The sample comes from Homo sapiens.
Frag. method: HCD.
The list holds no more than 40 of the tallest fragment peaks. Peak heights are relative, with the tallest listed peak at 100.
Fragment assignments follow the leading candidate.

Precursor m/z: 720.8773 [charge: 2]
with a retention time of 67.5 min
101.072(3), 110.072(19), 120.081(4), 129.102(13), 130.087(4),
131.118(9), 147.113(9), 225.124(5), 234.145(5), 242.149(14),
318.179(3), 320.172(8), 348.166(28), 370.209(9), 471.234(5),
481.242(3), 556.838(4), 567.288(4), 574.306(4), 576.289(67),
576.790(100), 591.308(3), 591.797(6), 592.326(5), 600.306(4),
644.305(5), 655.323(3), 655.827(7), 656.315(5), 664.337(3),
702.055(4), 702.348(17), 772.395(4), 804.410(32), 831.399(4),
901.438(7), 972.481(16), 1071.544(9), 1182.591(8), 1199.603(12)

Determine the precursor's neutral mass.
First m/z − 1.00728, then × 2: 1439.740 Da.

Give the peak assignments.
147.113 = y1, 318.179 = y3, 481.242 = y4, 644.305 = y5, 772.395 = y6, 901.438 = y7, 972.481 = y8, 1071.544 = y9, 1199.603 = y10, 600.306 = y10^2, 664.337 = y11^2, 242.149 = b2, 370.209 = b3, 129.102 = y1-H2O, 130.087 = y1-NH3, 1182.591 = y10-NH3, 591.308 = y10-H2O^2, 591.797 = y10-NH3^2, 655.323 = y11-H2O^2, 655.827 = y11-NH3^2, 225.124 = b2-NH3, 101.072 = imm(Q)

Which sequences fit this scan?
LQQVAEKYYGNK
Posterior probability: 99%

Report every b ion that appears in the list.
b2 and b3.

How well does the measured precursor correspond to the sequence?
Compared with the calculated m/z (720.8777), the error amounts to -0.6 ppm.

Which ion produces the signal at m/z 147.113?
m/z 147.113 is labelled y1, which refers to the last residue (K), charge 1+.